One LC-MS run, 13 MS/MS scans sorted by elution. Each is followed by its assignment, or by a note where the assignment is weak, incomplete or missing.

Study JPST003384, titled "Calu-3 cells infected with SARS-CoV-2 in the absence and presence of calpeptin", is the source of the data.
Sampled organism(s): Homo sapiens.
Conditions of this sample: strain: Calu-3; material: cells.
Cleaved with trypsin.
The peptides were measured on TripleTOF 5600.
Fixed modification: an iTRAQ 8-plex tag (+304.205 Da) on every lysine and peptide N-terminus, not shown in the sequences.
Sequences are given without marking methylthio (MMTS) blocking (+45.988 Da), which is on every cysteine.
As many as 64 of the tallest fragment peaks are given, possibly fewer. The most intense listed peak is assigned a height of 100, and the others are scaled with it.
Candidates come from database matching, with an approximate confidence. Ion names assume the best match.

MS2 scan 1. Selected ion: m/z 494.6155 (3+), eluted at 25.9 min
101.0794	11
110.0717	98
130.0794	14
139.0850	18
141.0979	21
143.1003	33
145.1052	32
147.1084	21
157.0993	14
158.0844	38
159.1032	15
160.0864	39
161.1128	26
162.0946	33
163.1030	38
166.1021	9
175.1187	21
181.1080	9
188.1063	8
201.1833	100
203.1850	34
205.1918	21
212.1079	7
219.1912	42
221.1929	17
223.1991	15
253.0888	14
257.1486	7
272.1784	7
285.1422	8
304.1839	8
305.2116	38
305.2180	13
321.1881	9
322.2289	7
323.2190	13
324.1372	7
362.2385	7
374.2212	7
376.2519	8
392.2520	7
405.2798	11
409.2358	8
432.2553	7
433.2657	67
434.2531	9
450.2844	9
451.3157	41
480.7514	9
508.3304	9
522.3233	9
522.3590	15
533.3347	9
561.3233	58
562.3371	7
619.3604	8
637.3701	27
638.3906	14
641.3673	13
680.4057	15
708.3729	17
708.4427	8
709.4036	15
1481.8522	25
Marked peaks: 451.3157 -> y1 +K; 522.3590 -> y2 +A; 637.3701 -> y3 +D; 433.2657 -> b1 +Q; 561.3233 -> b2 +Q; 480.7514 -> b5^2 +FHD; 619.3604 -> y3-H2O; 405.2798 -> a1; 533.3347 -> a2; 680.4057 -> a3; 110.0717 -> imm(H); 305.2116 -> intact tag
Ranking:
1) QQFHDAK: firm
Mass error: -0.1 ppm

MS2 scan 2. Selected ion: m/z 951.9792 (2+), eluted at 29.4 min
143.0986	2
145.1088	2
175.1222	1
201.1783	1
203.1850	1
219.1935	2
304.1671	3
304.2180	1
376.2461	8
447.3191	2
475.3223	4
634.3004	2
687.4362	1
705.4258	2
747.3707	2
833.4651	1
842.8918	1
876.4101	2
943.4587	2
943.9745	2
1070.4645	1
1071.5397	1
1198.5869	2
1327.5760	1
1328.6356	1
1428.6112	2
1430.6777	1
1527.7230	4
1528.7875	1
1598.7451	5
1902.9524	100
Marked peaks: 175.1222 -> y1 +R; 304.1671 -> y2 +E; 747.3707 -> y6; 876.4101 -> y7 +E; 1327.5760 -> y11; 1428.6112 -> y12 +T; 1527.7230 -> y13 +V; 376.2461 -> b1 +A; 475.3223 -> b2 +V; 705.4258 -> b4 +TE; 833.4651 -> b5 +Q; 447.3191 -> a2; 943.4587 -> precursor-NH3^2; 1902.9524 -> precursor
Ranking:
1) AVTEQGHELSNEER: firm
Mass error: +2.8 ppm

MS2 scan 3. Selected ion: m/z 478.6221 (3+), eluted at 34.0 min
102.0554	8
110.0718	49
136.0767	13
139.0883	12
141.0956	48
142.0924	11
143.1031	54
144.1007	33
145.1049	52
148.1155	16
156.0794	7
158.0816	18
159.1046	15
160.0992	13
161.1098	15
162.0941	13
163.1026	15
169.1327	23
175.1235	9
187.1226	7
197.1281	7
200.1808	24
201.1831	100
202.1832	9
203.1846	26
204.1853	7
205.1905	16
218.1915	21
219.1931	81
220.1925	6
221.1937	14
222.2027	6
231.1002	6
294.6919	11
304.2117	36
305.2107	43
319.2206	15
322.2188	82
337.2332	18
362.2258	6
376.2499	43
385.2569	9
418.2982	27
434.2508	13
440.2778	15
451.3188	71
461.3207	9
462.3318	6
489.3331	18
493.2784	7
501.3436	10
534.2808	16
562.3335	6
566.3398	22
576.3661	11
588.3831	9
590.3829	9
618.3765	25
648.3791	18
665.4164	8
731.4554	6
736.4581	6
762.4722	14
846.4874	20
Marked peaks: 451.3188 -> y1 +K; 588.3831 -> y2 +H; 294.6919 -> y2^2; 376.2499 -> b1 +A; 489.3331 -> b2 +L; 618.3765 -> b3 +E; 731.4554 -> b4 +L; 846.4874 -> b5 +D; 590.3829 -> a3; 102.0554 -> imm(E); 110.0718 -> imm(H); 305.2107 -> intact tag
Ranking:
1) ALELDHK: good
Mass error: -3.8 ppm

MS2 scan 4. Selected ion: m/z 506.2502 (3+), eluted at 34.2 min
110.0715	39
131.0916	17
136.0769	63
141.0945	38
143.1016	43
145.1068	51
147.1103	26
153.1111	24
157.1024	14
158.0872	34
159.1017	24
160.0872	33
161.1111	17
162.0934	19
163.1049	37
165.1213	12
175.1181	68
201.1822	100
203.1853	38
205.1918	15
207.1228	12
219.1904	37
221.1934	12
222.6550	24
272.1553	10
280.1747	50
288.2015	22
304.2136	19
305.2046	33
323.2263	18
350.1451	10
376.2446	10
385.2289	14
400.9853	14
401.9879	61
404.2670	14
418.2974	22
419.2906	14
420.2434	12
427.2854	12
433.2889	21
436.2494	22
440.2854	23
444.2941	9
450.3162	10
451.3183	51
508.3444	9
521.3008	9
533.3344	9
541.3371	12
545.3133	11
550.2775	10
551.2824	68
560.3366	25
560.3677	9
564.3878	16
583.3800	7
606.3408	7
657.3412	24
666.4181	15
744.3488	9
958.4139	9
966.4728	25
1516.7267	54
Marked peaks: 175.1181 -> y1 +R; 288.2015 -> y2 +L; 222.6550 -> y3^2 +R; 280.1747 -> y4^2 +D; 966.4728 -> y7 +YED; 436.2494 -> b1 +M; 551.2824 -> b2 +D; 958.4139 -> b5 +YED; 427.2854 -> y3-NH3; 657.3412 -> y5-NH3; 1516.7267 -> precursor; 136.0769 -> imm(Y)
Ranking:
1) MDYEDDRLR: firm
Mass error: -0.4 ppm

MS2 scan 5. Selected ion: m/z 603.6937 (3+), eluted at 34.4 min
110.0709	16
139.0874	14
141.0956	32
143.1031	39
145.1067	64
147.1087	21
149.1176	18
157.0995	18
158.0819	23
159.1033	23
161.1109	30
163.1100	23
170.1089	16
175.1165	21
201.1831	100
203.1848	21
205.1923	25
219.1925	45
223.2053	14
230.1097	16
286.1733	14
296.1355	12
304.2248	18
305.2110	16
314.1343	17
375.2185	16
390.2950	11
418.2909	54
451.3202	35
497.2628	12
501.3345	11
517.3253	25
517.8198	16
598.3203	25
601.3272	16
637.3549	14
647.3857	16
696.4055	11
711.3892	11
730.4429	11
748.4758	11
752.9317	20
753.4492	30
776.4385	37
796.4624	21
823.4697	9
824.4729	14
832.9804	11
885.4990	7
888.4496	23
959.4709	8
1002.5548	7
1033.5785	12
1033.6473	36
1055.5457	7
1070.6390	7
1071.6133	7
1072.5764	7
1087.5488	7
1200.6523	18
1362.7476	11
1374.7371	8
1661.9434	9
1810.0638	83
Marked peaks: 451.3202 -> y1 +K; 1033.6473 -> y6; 517.3253 -> y6^2; 696.4055 -> y9^2 +TQE; 418.2909 -> b1 +L; 776.4385 -> b4 +TQE; 1002.5548 -> b6 +PE; 637.3549 -> y8-NH3^2; 1374.7371 -> y9-NH3; 501.3345 -> b2-H2O; 1072.5764 -> b7-NH3; 390.2950 -> a1
Ranking:
1) LTQEPESIRK: good
Mass error: -1.4 ppm

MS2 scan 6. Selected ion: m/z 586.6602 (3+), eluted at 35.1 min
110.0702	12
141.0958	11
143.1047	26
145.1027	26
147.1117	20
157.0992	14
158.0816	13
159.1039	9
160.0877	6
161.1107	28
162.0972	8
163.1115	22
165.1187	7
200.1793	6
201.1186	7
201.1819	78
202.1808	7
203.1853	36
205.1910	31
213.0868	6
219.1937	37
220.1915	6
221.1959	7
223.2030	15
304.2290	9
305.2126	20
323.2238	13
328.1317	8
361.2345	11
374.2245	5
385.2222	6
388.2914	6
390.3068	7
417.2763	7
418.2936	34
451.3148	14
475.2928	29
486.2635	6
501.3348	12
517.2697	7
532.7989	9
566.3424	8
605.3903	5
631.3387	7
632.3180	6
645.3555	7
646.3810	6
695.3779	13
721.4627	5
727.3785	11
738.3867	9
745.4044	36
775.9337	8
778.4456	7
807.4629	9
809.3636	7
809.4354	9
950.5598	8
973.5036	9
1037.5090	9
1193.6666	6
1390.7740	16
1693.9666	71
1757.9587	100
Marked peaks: 451.3148 -> y1 +K; 721.4627 -> y3 +RN; 361.2345 -> y3^2; 475.2928 -> y5^2 +LD; 532.7989 -> y6^2 +D; 418.2936 -> b1 +L; 1037.5090 -> b6; 501.3348 -> b2-CH4SO; 745.4044 -> b4-CH4SO; 390.3068 -> a1; 1757.9587 -> precursor; 305.2126 -> intact tag
Ranking:
1) LM(ox)EDLDRNK: good
Mass error: -0.9 ppm

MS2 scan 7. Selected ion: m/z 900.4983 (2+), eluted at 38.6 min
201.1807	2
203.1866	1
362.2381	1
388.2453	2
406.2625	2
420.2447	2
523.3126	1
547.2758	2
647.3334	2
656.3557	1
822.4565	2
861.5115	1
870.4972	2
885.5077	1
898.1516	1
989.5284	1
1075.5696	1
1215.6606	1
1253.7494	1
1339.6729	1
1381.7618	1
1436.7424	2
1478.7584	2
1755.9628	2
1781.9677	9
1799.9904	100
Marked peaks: 547.2758 -> y5; 406.2625 -> b1 +T; 656.3557 -> b3 +YS; 1799.9904 -> precursor
Ranking:
1) TYSLGSALRPSTSR: tentative

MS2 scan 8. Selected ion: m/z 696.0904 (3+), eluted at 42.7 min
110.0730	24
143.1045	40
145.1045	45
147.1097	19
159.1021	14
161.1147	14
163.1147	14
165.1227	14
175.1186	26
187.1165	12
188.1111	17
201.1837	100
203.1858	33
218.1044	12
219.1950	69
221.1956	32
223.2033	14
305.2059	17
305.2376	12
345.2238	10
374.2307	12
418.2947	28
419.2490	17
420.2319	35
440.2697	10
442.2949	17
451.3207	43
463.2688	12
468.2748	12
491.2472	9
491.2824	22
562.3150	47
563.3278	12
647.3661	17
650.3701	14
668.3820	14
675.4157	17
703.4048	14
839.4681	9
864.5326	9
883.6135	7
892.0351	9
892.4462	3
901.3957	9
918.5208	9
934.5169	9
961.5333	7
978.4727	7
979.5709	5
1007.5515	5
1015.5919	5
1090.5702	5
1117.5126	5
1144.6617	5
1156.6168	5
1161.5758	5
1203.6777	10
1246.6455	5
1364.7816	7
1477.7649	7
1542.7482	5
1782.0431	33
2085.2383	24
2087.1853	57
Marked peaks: 451.3207 -> y1 +K; 883.6135 -> y2 +K; 420.2319 -> b1 +D; 491.2824 -> b2 +A; 562.3150 -> b3 +A; 918.5208 -> b7
Ranking:
1) DAALATALGDKK: good
Mass error: -3.3 ppm

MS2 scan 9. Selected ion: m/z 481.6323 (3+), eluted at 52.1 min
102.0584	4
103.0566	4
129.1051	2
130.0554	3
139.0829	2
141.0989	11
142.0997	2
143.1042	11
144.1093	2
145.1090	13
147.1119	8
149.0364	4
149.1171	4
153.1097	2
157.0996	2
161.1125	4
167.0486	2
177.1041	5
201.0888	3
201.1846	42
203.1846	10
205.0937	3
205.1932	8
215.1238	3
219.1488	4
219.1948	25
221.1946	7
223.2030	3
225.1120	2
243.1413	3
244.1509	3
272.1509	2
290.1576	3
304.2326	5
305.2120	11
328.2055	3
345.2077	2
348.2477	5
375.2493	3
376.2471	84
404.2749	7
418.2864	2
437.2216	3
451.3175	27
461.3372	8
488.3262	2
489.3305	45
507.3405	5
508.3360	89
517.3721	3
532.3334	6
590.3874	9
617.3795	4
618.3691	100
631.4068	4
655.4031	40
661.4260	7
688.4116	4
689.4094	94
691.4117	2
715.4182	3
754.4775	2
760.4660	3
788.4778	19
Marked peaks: 451.3175 -> y1 +K; 508.3360 -> y2 +G; 655.4031 -> y3 +F; 328.2055 -> y3^2; 754.4775 -> y4 +V; 376.2471 -> b1 +A; 489.3305 -> b2 +L; 618.3691 -> b3 +E; 689.4094 -> b4 +A; 788.4778 -> b5 +V; 461.3372 -> a2; 205.0937 -> int. FG; 305.2120 -> intact tag
Ranking:
1) ALEAVFGK: firm
Mass error: -0.2 ppm

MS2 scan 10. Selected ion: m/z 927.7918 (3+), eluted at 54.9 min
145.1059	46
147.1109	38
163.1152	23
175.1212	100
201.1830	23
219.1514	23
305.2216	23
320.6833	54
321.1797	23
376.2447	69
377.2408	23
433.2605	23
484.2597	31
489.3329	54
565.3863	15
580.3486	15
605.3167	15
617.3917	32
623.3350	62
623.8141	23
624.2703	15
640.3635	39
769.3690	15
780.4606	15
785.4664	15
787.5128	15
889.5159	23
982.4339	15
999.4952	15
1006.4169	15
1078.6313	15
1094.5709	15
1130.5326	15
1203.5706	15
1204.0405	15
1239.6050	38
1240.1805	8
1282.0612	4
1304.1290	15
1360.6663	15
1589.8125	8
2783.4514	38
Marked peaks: 175.1212 -> y1 +R; 640.3635 -> y5; 320.6833 -> y5^2; 999.4952 -> y8 +TEE; 1360.6663 -> y11 +DVF; 1203.5706 -> y22^2; 489.3329 -> b2 +AL; 617.3917 -> b3 +Q; 889.5159 -> b6 +SGQ; 1304.1290 -> b22^2; 623.3350 -> y5-NH3
Ranking:
1) ALQSGQCAGAALDVFTEEPPRDR: good
Mass error: +0.3 ppm

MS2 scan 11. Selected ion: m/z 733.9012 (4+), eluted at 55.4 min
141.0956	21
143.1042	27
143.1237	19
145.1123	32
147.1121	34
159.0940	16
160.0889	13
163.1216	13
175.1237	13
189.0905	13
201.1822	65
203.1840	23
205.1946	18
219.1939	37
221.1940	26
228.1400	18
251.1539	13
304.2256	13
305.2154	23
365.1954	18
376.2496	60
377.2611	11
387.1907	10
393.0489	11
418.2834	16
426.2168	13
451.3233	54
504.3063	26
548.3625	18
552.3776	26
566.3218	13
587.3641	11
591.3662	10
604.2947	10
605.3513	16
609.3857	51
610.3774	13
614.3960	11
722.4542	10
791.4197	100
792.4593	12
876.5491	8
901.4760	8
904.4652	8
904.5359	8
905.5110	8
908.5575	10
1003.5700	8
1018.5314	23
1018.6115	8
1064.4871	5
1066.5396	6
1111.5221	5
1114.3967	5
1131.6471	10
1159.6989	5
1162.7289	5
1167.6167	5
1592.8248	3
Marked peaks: 451.3233 -> y1 +K; 609.3857 -> y3 +GT; 901.4760 -> y14^2; 376.2496 -> b1 +A; 504.3063 -> b2 +Q; 605.3513 -> b3 +T; 791.4197 -> b5 +EG; 1018.5314 -> b7 +IN; 1131.6471 -> b8 +I; 591.3662 -> y3-H2O
Ranking:
1) AQTEGINISEEALNHLGEIGTK: good
Mass error: -0.2 ppm

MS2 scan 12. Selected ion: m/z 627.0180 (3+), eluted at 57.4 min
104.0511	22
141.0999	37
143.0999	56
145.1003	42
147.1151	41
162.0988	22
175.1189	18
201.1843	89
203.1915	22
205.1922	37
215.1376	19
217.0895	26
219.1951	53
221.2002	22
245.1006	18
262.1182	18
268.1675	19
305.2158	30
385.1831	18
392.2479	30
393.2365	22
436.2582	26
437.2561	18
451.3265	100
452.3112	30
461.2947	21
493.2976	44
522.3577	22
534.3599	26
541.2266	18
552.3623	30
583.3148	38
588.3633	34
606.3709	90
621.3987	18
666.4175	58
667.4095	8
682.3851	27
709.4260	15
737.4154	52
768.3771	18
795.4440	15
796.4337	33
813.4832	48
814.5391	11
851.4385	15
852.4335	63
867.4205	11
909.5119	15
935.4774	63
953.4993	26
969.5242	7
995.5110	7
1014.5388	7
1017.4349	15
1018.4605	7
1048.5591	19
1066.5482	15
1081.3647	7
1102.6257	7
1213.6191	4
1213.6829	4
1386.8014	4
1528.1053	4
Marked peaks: 451.3265 -> y1 +K; 552.3623 -> y2 +T; 666.4175 -> y3 +N; 813.4832 -> y4 +F; 392.2479 -> b1 +S; 493.2976 -> b2 +T; 606.3709 -> b3 +L; 737.4154 -> b4 +M; 852.4335 -> b5 +D; 953.4993 -> b6 +T; 534.3599 -> y2-H2O; 588.3633 -> b3-H2O; 935.4774 -> b6-H2O; 1048.5591 -> b7-H2O; 709.4260 -> a4; 104.0511 -> imm(M); 305.2158 -> intact tag
Ranking:
1) STLMDTLFNTK: firm
Mass error: -3.2 ppm

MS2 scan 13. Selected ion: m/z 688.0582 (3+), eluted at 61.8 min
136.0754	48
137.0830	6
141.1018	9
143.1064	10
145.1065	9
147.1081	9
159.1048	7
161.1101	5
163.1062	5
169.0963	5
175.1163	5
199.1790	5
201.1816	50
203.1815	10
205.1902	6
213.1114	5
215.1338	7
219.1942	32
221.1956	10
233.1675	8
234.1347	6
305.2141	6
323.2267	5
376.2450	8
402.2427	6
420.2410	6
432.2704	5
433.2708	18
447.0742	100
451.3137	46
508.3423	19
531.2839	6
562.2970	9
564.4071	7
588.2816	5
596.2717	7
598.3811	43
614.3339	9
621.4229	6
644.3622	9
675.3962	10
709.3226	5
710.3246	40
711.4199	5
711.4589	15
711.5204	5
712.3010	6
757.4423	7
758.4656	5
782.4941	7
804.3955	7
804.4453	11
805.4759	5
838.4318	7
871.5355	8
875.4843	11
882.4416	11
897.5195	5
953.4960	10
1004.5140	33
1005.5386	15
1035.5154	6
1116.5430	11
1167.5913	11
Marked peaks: 451.3137 -> y1 +K; 598.3811 -> y2 +F; 711.4589 -> y3 +I; 782.4941 -> y4 +A; 433.2708 -> b1 +Q; 675.3962 -> b3 +EL; 804.4453 -> b4 +E; 875.4843 -> b5 +A; 1004.5140 -> b6 +E; 1167.5913 -> b7 +Y; 136.0754 -> imm(Y); 305.2141 -> intact tag
Ranking:
1) QELEAEYLAIFK: firm
Mass error: -3.9 ppm